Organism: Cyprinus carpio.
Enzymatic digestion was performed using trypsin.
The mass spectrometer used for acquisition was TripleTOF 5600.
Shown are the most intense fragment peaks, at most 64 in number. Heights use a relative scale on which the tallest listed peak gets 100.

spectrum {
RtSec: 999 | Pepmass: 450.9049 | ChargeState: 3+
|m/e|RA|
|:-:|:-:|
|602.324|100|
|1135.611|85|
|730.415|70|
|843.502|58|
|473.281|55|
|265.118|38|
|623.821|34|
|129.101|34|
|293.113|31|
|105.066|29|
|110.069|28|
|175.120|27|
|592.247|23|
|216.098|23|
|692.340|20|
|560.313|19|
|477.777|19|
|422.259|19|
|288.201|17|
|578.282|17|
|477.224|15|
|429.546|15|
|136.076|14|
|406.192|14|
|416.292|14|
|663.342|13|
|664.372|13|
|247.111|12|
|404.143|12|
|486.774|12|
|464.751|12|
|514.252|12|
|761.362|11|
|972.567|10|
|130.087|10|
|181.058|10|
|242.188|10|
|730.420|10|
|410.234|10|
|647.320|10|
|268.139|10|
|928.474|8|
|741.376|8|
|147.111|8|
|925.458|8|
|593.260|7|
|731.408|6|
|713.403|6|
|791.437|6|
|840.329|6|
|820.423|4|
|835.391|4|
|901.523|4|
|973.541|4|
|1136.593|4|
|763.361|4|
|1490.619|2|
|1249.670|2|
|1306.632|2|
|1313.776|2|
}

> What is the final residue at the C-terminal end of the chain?
R, arginine.

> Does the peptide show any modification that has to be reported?
No reportable modification.

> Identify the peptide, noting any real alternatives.
SQYELKEGQIR
Match probability: 99%

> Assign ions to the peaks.
136.076	imm Y
175.120	y1
216.098	b2
242.188	int(LK)
265.118	int(YE-CO)
288.201	y2
293.113	int(YE)
422.259	y7(2+)
473.281	y4
477.777	y8-H2O(2+)
486.774	y8(2+)
602.324	y5
623.821	y10-NH3(2+)
713.403	y6-NH3
730.420	y6
843.502	y7
972.567	y8
1135.611	y9

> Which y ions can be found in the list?
y1, y2, y4, y5, y6, y7, y8 and y9.

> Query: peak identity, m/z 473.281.
For m/z 473.281, the assignment is y4: the last 4 residues (GQIR), charge 1+.

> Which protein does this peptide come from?
Desmoplakin a (dspa, A0A8C1SCN8), residues 1739 to 1749; the same sequence is also encoded elsewhere (other genes: 20).